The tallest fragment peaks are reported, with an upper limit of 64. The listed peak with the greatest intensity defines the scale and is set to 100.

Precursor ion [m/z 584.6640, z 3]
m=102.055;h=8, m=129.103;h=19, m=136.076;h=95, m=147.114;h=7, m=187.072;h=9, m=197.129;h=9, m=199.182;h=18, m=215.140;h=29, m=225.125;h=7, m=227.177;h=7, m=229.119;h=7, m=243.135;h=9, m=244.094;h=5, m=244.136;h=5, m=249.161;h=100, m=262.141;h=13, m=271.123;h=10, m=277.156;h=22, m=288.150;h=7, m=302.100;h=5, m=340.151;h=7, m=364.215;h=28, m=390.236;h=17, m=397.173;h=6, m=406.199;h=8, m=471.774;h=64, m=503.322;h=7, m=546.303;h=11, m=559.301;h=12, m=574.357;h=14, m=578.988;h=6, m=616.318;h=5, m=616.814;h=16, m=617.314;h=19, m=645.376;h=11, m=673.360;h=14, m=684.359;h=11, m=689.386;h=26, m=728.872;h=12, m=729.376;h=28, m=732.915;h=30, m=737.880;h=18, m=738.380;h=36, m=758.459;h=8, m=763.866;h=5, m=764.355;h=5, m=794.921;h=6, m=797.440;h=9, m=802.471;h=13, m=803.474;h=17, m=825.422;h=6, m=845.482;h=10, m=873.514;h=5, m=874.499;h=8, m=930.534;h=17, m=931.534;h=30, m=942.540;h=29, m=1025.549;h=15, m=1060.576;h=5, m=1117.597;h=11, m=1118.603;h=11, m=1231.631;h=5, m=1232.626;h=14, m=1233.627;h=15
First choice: MRPAEVLIDLEGRPR - 90%
PTMs: none
Formula: C75H130N24O22S
Monoisotopic mass: 1750.9512 Da
Cleavages seen: 4 of 14
From protein: Diaminopimelate decarboxylase (lysA-2, Q728N7)
Neutral mass: 1750.970 Da
Residues the ladder does not order: M1-R2, P3-V6, I8-D9, L10-R15
Assigned peaks: 364.215 y6²⁺; 732.915 y13²⁺; 288.150 b2; 684.359 b6; 797.440 b7; 1025.549 b9; 825.422 y7-NH3; 271.123 b2-NH3; 578.988 precursor-NH3³⁺; 102.055 imm(E)
Probable second peptide in the scan: YIELDGEGAIDAIKDK (3+, m/z 583.97): 147.114 y1; 262.141 y2; 277.156 b2; 390.236 y3; 406.199 b3; 503.322 y4; 574.357 y5; 689.386 y6; 802.471 y7; 930.534 y9

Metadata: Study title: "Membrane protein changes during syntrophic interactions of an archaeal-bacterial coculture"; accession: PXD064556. The study covers Nitratidesulfovibrio vulgaris str. Hildenborough and Methanococcus maripaludis S2. Sample conditions: material: whole cells; medium: CCMA medium, anaerobic, 37 °C; time: stationary phase. The protease here was trypsin. Spectra from Orbitrap Exploris 480, fragmentation method HCD.